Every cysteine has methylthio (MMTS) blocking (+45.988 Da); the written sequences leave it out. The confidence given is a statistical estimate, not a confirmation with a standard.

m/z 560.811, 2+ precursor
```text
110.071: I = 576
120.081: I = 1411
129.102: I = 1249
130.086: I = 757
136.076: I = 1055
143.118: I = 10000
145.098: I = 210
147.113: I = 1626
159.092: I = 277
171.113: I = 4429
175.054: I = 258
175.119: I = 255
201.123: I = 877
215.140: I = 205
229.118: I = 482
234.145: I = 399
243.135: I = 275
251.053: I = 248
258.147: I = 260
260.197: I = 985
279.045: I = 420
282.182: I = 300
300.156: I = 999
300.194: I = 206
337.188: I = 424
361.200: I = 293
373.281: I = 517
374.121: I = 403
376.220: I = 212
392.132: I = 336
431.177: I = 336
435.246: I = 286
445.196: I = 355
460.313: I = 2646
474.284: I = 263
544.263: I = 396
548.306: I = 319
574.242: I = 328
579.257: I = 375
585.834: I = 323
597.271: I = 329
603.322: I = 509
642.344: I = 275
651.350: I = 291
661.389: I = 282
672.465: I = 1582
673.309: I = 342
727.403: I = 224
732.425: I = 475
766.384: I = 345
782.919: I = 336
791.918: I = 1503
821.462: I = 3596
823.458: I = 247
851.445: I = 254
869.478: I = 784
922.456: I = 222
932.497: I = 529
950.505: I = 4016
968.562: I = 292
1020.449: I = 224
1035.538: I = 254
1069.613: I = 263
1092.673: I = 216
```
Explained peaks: y1-H2O = 129.102 | y1-NH3 = 130.086 | a2 = 143.118 | y1 = 147.113 | b2 = 171.113 | SI internal = 201.123 | LE-CO internal = 215.140 | LE internal = 243.135 | EC-CO internal = 251.053 | y2 = 260.197 | EC internal = 279.045 | LVS-H2O internal = 282.182 | b3 = 300.156 | LVS internal = 300.194 | y3 = 373.281 | LEC-H2O internal = 374.121 | LEC internal = 392.132 | y4 = 460.313 | y6 = 672.465 | y7 = 821.462 | y8-H2O = 932.497 | y8 = 950.505
Putative IDs:
1. GLECLVSILK - almost certain
Mods: only the fixed ones | Calculated monoisotopic mass: 1119.6032 Da | Share of listed intensity explained: 68% | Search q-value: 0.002 | Measured neutral mass: 1119.607 Da

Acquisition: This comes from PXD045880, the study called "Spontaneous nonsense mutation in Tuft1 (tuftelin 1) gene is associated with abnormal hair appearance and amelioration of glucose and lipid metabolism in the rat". In terms of species, the sample is from Rattus norvegicus. Recorded for this sample: strain: BXH6 recombinant inbred; material: liver; genotype: wild type. The protease here was trypsin. Instrument = Orbitrap Exploris 480; fragmentation = HCD.